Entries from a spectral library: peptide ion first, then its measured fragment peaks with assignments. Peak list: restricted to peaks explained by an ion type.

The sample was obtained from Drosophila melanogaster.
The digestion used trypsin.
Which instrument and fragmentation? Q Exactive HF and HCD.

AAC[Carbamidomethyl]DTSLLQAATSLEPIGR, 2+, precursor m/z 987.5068
    (175.119,806) (y1+)
    (232.141,1562) (y2+)
    (276.065,1497) (int. C[Carbamidomethyl]D)
    (303.112,842) (b3+)
    (347.103,691) (int. AC[Carbamidomethyl]D)
    (359.101,876) (int. C[Carbamidomethyl]DT-H2O)
    (377.113,1615) (int. C[Carbamidomethyl]DT)
    (418.139,711) (b4+)
    (425.253,838) (y4-NH3+)
    (442.278,10000) (y4+)
    (448.148,646) (int. AC[Carbamidomethyl]DT)
    (519.186,844) (b5+)
    (571.321,2460) (y5+)
    (588.209,815) (b6-H2O+)
    (684.405,1010) (y6+)
    (701.293,1898) (b7-H2O+)
    (719.303,1152) (b7+)
    (771.438,2883) (y7+)
    (814.377,800) (b8-H2O+)
    (832.388,999) (b8+)
    (872.488,4131) (y8+)
    (943.524,5479) (y9+)
    (1014.562,7759) (y10+)
    (1031.489,619) (b10+)
    (1124.612,1002) (y11-H2O+)
    (1125.599,2158) (y11-NH3+)
    (1142.619,8462) (y11+)
    (1255.704,7227) (y12+)
    (1368.786,2202) (y13+)
    (1455.821,2429) (y14+)
    (1556.865,980) (y15+)
    (1671.908,763) (y16+)
Estimated confidence: very strong, 99%

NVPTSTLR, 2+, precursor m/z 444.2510
    (70.066,4888) (P immonium)
    (72.082,3420) (V immonium)
    (86.097,2769) (L/I immonium)
    (158.094,332) (y1-NH3+)
    (171.113,772) (int. PT-CO)
    (175.119,1129) (y1+)
    (186.124,10000) (a2+)
    (199.108,588) (int. PT)
    (214.119,1184) (b2+)
    (337.696,3374) (y6++)
    (476.284,1708) (y4+)
    (577.332,1837) (y5+)
    (674.385,4941) (y6+)
Estimated confidence: strong, 95%

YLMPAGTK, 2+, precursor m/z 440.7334
    (70.066,690) (P immonium)
    (86.097,3848) (L/I immonium)
    (104.053,769) (M immonium)
    (129.102,484) (y1-H2O+)
    (130.086,169) (y1-NH3+)
    (136.076,10000) (Y immonium)
    (147.112,715) (y1+)
    (169.097,243) (int. PA)
    (226.118,277) (int. PAG)
    (237.139,178) (y5++)
    (248.160,186) (y2+)
    (249.160,7065) (a2+)
    (277.154,2390) (b2+)
    (287.172,139) (y3-H2O+)
    (305.182,1177) (y3+)
    (327.164,513) (int. PAGT)
    (376.219,861) (y4+)
    (455.260,258) (y5-H2O+)
    (473.272,4836) (y5+)
    (586.302,488) (y6-H2O+)
    (604.312,2959) (y6+)
    (717.395,174) (y7+)
Estimated confidence: very strong, 99%

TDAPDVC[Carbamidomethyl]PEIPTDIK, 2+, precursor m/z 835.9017
    (129.102,815) (y1-H2O+)
    (130.086,565) (y1-NH3+)
    (147.112,1803) (y1+)
    (189.086,595) (a2+)
    (213.087,3225) (int. PD)
    (217.082,3696) (b2+)
    (260.197,875) (y2+)
    (284.125,685) (int. DAP)
    (288.120,568) (b3+)
    (312.155,2166) (int. PDV)
    (314.135,703) (int. PTD)
    (387.131,676) (int. C[Carbamidomethyl]PE)
    (427.219,748) (int. IPTD)
    (472.187,2244) (int. PDVC[Carbamidomethyl])
    (555.313,791) (y5-H2O+)
    (573.324,10000) (y5+)
    (686.403,649) (y6+)
    (692.345,629) (y12++)
    (912.505,7612) (y8+)
    (1072.533,3757) (y9+)
    (1286.629,630) (y11+)
    (1383.667,775) (y12+)
Estimated confidence: very strong, 99%

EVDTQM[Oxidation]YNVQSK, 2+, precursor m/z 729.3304
    (129.102,2372) (y1-H2O+)
    (130.086,789) (y1-NH3+)
    (147.113,2948) (y1+)
    (189.087,1898) (int. DT-CO)
    (199.072,713) (int. DT-H2O)
    (201.123,10000) (a2+)
    (211.107,2778) (b2-H2O+)
    (217.081,1026) (int. DT)
    (229.117,808) (b2+)
    (230.113,762) (int. TQ)
    (234.145,6302) (y2+)
    (326.135,2645) (b3-H2O+)
    (344.193,2715) (y3-H2O+)
    (345.178,2316) (y3-NH3+)
    (362.205,4185) (y3+)
    (427.180,2074) (b4-H2O+)
    (461.270,2375) (y4+)
    (498.233,834) (y8-H2O++)
    (575.313,3763) (y5+)
    (702.282,957) (b6-H2O+)
    (738.381,4011) (y6+)
    (821.413,2584) (y7-CH4SO+)
    (885.412,4860) (y7+)
    (949.472,818) (y8-CH4SO+)
    (996.442,2101) (y8-NH3+)
    (1013.462,1985) (y8+)
    (1050.516,1613) (y9-CH4SO+)
    (1114.506,848) (y9+)
    (1165.547,2192) (y10-CH4SO+)
    (1229.546,1862) (y10+)
Estimated confidence: very strong, 99%